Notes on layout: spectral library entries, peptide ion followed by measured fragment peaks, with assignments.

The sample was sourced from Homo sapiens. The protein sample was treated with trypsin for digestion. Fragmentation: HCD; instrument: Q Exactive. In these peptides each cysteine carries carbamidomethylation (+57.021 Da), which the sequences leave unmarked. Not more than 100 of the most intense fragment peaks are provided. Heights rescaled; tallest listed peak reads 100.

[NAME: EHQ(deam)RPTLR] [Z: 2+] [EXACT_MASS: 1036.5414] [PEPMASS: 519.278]
[110.071, 14] (imm H)
[112.087, 10] (imm R-NH3)
[113.071, 6]
[115.086, 7]
[116.071, 3]
[129.102, 28]
[129.817, 2]
[130.086, 2]
[147.112, 7]
[157.108, 4] (y1-H2O)
[158.092, 13] (y1-NH3)
[159.091, 16]
[166.060, 4]
[175.110, 2]
[175.119, 100] (y1)
[197.165, 2]
[209.130, 2]
[221.103, 16]
[239.113, 5] (a2)
[244.092, 2]
[249.098, 31] (b2-H2O)
[250.081, 4]
[254.124, 5]
[267.108, 30] (b2)
[271.151, 2]
[271.176, 2] (y2-NH3)
[274.119, 5]
[288.202, 2] (y2)
[299.061, 7]
[301.127, 2]
[302.132, 4]
[315.166, 3]
[321.705, 24] (y5²⁺)
[327.144, 12]
[331.208, 10]
[344.171, 29]
[361.198, 2]
[366.674, 4] (b6-H2O²⁺)
[372.197, 2]
[376.219, 2]
[378.139, 7] (b3-H2O)
[386.225, 7] (y6²⁺)
[396.151, 8] (b3)
[423.213, 2] (b7-H2O²⁺)
[431.203, 8]
[433.738, 4]
[437.248, 11]
[446.242, 32] (y7-NH3²⁺)
[454.755, 67] (y7²⁺)
[455.222, 9]
[468.291, 4] (y4-H2O)
[469.275, 4] (y4-NH3)
[469.785, 2]
[484.227, 2]
[486.271, 2]
[486.302, 38] (y4)
[486.760, 11]
[488.258, 4]
[489.258, 12]
[491.237, 2]
[491.271, 12]
[492.219, 2]
[492.753, 5]
[493.245, 4]
[497.263, 14]
[501.256, 21]
[501.758, 37]
[510.272, 87] (precursor-H2O²⁺)
[517.214, 9]
[534.240, 6] (b4-H2O)
[535.223, 2] (b4-NH3)
[552.251, 7] (b4)
[582.373, 2]
[600.380, 2]
[625.375, 14] (y5-NH3)
[636.404, 2]
[642.404, 6] (y5)
[648.293, 5]
[711.412, 7]
[715.407, 2]
[729.423, 2]
[731.332, 9]
[737.396, 2]
[750.353, 4] (b6)
[751.430, 6]
[754.418, 42] (y6-NH3)
[791.411, 2]
[795.327, 5]
[817.431, 3]
[819.407, 4]
[835.439, 24] (a7)
[844.415, 7]
[845.424, 9] (b7-H2O)
[862.453, 4]
[863.436, 21] (b7)
[866.461, 7]
[880.460, 4]
[881.445, 9]
[908.409, 2]
[909.411, 4]
ID confidence: very strong

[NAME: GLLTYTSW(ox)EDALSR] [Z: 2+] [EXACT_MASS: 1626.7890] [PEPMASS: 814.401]
[101.071, 3]
[102.055, 1] (imm E)
[104.053, 1]
[108.825, 3]
[110.071, 7]
[120.052, 4]
[120.081, 11]
[129.102, 13]
[130.086, 4]
[136.075, 15] (imm Y)
[138.170, 3]
[143.118, 22] (a2)
[147.112, 4]
[149.397, 3]
[157.133, 5] (int AL-CO)
[169.133, 5]
[171.113, 22] (b2)
[175.086, 1]
[175.119, 13] (y1)
[183.149, 3]
[185.128, 3] (int AL)
[187.144, 7] (int LT-CO)
[197.128, 11] (int LT-H2O)
[200.139, 2]
[201.123, 3] (int LS)
[214.155, 1]
[215.139, 15] (int LT)
[227.138, 2]
[229.118, 1]
[237.123, 14] (int TY-CO)
[239.175, 3]
[240.134, 3]
[242.149, 3]
[243.134, 1]
[247.107, 3] (int TY-H2O)
[254.149, 3] (int ALS-H2O)
[261.159, 3]
[262.150, 8] (y2)
[265.118, 8] (int TY)
[272.159, 4] (int ALS)
[284.196, 16] (b3)
[288.202, 6]
[289.154, 3]
[304.128, 4]
[310.211, 3]
[312.155, 3]
[322.138, 3]
[334.175, 1]
[366.165, 3] (int TYT)
[367.233, 14] (b4-H2O)
[372.121, 2]
[375.234, 4] (y3)
[385.243, 10] (b4)
[389.218, 2]
[399.197, 1]
[402.238, 3]
[407.228, 2]
[417.213, 7]
[435.223, 2]
[446.271, 25] (y4)
[471.189, 3]
[485.275, 3]
[502.300, 4]
[503.286, 2]
[518.258, 3]
[530.297, 6] (b5-H2O)
[548.308, 1] (b5)
[561.298, 13] (y5)
[613.275, 2] (y10-H2O²⁺)
[628.338, 4]
[663.799, 4] (y11-H2O²⁺)
[690.340, 15] (y6)
[690.908, 2]
[691.415, 3]
[748.929, 1]
[786.383, 3]
[876.991, 2]
[885.465, 2]
[892.414, 21] (y7)
[914.478, 1]
[927.514, 3]
[961.430, 4] (y8-H2O)
[979.445, 65] (y8)
[1036.461, 3]
[1043.515, 2]
[1044.464, 1]
[1049.073, 1]
[1062.478, 5] (y9-H2O)
[1080.493, 100] (y9)
[1138.534, 3]
[1156.602, 1]
[1158.120, 3]
[1199.531, 1]
[1225.546, 8] (y10-H2O)
[1243.556, 64] (y10)
[1300.583, 1]
[1326.598, 7] (y11-H2O)
[1344.604, 55] (y11)
[1439.680, 4] (y12-H2O)
[1457.689, 7] (y12)
ID confidence: strong

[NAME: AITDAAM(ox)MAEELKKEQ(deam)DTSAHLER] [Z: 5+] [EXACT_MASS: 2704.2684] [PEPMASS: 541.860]
[102.055, 7] (imm E)
[104.053, 9] (imm M)
[110.071, 6] (imm H)
[115.087, 5] (int AA-CO)
[120.081, 6]
[129.066, 6]
[129.102, 24]
[138.055, 10]
[143.081, 4] (int AA)
[145.097, 4]
[155.081, 3]
[157.133, 100] (a2)
[159.076, 7] (int SA)
[171.076, 13] (int TS-H2O)
[173.092, 3] (int AE-CO)
[175.090, 4] (int MA-CO)
[175.119, 9] (y1)
[185.128, 26] (b2)
[185.165, 4]
[187.071, 8] (int DA)
[189.087, 17] (int TS)
[201.087, 4] (int AE)
[202.053, 4]
[203.085, 12] (int MA)
[217.082, 37] (int TD)
[219.079, 6] (int AM(ox))
[242.186, 4] (int LK)
[258.108, 5] (int DAA)
[265.140, 4]
[270.108, 5] (int TDA-H2O)
[277.655, 10] (y4²⁺)
[279.083, 4] (int M(ox)M)
[288.118, 18] (int TDA)
[290.116, 7] (int AAM(ox))
[304.161, 5] (y2)
[313.150, 4]
[313.174, 3] (y5²⁺)
[328.150, 5]
[330.129, 4] (int AEE)
[341.145, 3]
[350.119, 5] (int AM(ox)M)
[356.690, 3] (y6²⁺)
[359.155, 6] (int TDAA)
[405.143, 3] (int DAAM(ox))
[407.214, 12] (y7²⁺)
[417.245, 13] (y3)
[506.190, 3]
[519.273, 3] (y13³⁺)
[519.608, 4] (y13³⁺ 13C)
[525.265, 6] (b6-H2O)
[525.507, 3]
[529.275, 9]
[543.515, 3]
[554.304, 14] (y4)
[556.281, 3]
[561.275, 4]
[562.288, 4] (y14³⁺)
[593.768, 4] (y10²⁺)
[595.355, 4]
[599.297, 7]
[605.301, 11] (y15³⁺)
[610.791, 3]
[615.294, 3]
[622.978, 3]
[625.339, 9] (y5)
[628.980, 23] (y16³⁺)
[631.303, 3]
[636.407, 3]
[657.439, 7]
[657.815, 13] (y11²⁺)
[666.656, 3]
[672.302, 3] (b7-H2O)
[672.660, 24] (y17³⁺)
[694.665, 3]
[694.999, 4]
[700.338, 9]
[712.374, 11] (y6)
[721.671, 15] (y18³⁺)
[721.863, 9] (y12²⁺)
[724.018, 8]
[745.350, 10] (y19³⁺)
[747.697, 7]
[769.029, 9] (y20³⁺)
[778.406, 7] (y13²⁺)
[786.041, 3]
[807.372, 3] (y21³⁺)
[807.706, 5] (y21³⁺ 13C)
[809.449, 7]
[813.419, 12] (y7)
[833.922, 3] (y14-H2O²⁺)
[842.927, 7] (y14²⁺)
[898.443, 4] (y15-H2O²⁺)
[907.448, 14] (y15²⁺)
[928.445, 8] (y8)
[942.966, 18] (y16²⁺)
[1008.486, 15] (y17²⁺)
[1050.006, 3]
[1057.488, 8] (y9)
[1186.531, 10] (y10)
[1314.626, 7] (y11)
ID confidence: very strong